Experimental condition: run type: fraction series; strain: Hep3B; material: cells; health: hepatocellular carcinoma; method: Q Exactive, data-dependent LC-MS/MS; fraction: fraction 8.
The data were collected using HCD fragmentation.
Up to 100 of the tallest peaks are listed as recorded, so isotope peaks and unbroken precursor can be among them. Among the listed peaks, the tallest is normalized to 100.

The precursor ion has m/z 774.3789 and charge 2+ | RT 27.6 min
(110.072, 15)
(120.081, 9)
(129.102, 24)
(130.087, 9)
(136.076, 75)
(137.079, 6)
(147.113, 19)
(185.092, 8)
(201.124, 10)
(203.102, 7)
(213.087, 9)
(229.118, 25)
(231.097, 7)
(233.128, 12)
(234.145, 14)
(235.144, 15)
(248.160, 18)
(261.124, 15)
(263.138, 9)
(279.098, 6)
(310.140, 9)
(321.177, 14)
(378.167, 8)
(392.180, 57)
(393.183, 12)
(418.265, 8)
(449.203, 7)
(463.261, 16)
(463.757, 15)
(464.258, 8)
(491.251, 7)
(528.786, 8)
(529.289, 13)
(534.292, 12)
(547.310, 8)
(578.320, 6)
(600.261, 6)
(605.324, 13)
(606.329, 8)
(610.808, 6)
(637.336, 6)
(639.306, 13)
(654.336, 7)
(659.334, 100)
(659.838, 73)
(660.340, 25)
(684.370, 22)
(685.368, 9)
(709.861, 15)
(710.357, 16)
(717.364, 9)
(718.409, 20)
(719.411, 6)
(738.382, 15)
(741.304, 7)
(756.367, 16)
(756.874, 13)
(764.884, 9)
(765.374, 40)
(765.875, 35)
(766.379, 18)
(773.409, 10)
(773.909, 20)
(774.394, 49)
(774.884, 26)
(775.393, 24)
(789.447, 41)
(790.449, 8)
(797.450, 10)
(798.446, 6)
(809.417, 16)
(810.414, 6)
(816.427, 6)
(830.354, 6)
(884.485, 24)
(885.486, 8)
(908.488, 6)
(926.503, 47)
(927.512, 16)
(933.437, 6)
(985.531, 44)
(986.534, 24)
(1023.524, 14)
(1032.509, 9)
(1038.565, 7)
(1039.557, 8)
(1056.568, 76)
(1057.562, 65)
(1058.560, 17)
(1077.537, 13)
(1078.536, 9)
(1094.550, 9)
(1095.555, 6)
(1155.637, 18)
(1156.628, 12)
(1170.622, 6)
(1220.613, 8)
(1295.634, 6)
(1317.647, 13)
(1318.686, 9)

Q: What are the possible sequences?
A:
#1 ETPYMHALAAAASSK - 0.99

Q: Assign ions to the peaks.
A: y13 2+ (659.334); imm Y (136.076); y13 2+ isotope (659.838); y10 (926.503); y9 (789.447); precursor-H2O 2+ (765.374); precursor-H2O 2+ isotope (765.875); y13 2+ 2nd isotope (660.340); y1-H2O (129.102); y8 (718.409); y1 (147.113); precursor-H2O 2+ 2nd isotope (766.379); y14 2+ isotope (710.357); y10 isotope (927.512); imm H (110.072); int. PY (261.124); y14 2+ (709.861); y3 (321.177); y2 (234.145); y7 (605.324); y13 (1317.647); int. PY-CO (233.128); y6 (534.292); b3-H2O (310.140); y1-NH3 (130.087); b2-H2O (213.087); y12 (1220.613); y7 isotope (606.329); y9 isotope (790.449); b6-H2O (741.304); b2 (231.097); a2 (203.102); y12 2+ (610.808); int. PYMHA (600.261); y10-H2O (908.488); y8 isotope (719.411); b7 (830.354); imm Y isotope (137.079)
Probably co-isolated: LDYVATSIHEAVTK, charge 2, m/z 773.91; its peaks: b2 (229.118); y2 (248.160); b3 (392.180); y4 (418.265); b4 (491.251); y5 (547.310); y6 (684.370); y7 (797.450); y8 (884.485); y9 (985.531); y10 (1056.568); y11 (1155.637)